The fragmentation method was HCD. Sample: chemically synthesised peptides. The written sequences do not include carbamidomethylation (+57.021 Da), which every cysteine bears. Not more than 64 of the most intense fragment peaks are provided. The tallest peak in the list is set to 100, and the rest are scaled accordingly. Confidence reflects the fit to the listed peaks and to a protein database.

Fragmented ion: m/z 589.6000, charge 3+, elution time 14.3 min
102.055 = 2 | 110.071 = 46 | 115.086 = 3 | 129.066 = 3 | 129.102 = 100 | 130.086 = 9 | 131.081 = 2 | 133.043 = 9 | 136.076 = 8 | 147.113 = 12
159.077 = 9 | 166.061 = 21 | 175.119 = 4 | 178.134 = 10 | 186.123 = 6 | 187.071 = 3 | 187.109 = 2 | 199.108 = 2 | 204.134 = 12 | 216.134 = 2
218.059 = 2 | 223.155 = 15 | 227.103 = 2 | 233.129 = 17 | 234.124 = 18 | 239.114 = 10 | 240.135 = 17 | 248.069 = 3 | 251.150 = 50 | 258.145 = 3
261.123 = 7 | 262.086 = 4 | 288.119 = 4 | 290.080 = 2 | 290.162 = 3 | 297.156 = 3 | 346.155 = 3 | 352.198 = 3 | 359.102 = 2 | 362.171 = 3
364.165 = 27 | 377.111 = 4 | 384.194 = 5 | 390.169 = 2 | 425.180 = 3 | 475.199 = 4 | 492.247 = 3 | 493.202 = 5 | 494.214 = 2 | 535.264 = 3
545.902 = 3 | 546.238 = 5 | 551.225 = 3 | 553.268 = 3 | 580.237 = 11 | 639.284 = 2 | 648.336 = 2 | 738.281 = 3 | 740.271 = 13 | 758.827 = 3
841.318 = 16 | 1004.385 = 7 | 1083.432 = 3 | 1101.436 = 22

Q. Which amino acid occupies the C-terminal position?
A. K, lysine.

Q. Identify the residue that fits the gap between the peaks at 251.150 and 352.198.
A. The gap comes to 101.048. The residue that fits is threonine (T), residue mass 101.048.

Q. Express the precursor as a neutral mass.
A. That works out to 1765.778 Da: (m/z − 1.00728) × 3.

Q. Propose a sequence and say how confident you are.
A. LHTGEKPYTCSECGK
Confidence in the match: 99%

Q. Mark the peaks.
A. 102.055 -> immonium E | 110.071 -> immonium H | 129.102 -> y1-H2O | 130.086 -> y1-NH3 | 131.081 -> int(TG-CO) | 133.043 -> immonium C(cam) | 136.076 -> immonium Y | 147.113 -> y1 | 159.077 -> int(TG) | 186.123 -> y2-H2O | 187.071 -> int(GE) | 187.109 -> y2-NH3 | 204.134 -> y2 | 218.059 -> int(CG) | 223.155 -> a2 | 233.129 -> int(PY-CO) | 239.114 -> int(HT) | 240.135 -> int(EK-H2O) | 248.069 -> int(CS) | 251.150 -> b2 | 258.145 -> int(EK) | 261.123 -> int(PY) | 262.086 -> int(TC) | 288.119 -> int(TGE) | 290.080 -> int(EC) | 346.155 -> y3-H2O | 352.198 -> b3 | 359.102 -> int(CSE-H2O) | 362.171 -> int(PYT) | 364.165 -> y3 | 377.111 -> int(CSE) | 425.180 -> int(HTGE) | 475.199 -> y4-H2O | 551.225 -> y9^2 | 580.237 -> y5 | 738.281 -> int(PYTCSE) | 740.271 -> y6 | 758.827 -> y13^2 | 841.318 -> y7 | 1004.385 -> y8 | 1083.432 -> y9-H2O | 1101.436 -> y9

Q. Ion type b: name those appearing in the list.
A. b2 and b3.